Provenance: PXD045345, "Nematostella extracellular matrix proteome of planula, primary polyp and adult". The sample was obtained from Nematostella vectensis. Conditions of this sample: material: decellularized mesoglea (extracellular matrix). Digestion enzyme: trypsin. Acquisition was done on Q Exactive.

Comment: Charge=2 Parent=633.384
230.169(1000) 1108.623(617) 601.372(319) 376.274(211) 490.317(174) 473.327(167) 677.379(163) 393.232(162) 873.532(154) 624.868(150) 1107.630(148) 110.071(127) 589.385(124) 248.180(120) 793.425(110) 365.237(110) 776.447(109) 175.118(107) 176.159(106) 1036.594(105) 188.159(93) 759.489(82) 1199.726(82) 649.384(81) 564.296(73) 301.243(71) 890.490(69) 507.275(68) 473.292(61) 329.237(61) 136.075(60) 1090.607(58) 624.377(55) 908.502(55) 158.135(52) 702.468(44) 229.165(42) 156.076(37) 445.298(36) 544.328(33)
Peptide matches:
  [TMT6plex]-YNGLVNK[TMT6plex] (secure)
Theoretical neutral mass: 1264.7545 Da
From protein: Large ribosomal subunit protein eL28 (NEMVEDRAFT_v1g236761, A7RYT2)
Residues: 40-46
Species: Nematostella vectensis
Assignments:
m/z 136.075: imm Y
m/z 230.169: whole tag
m/z 365.237: a1
m/z 376.274: y1
m/z 393.232: b1
m/z 473.292: y2-NH3
m/z 490.317: y2
m/z 507.275: b2
m/z 564.296: b3
m/z 589.385: y3
m/z 624.377: p-H2O++
m/z 624.868: p-NH3++
m/z 649.384: a4
m/z 677.379: b4
m/z 702.468: y4
m/z 759.489: y5
m/z 776.447: b5
m/z 873.532: y6
m/z 890.490: b6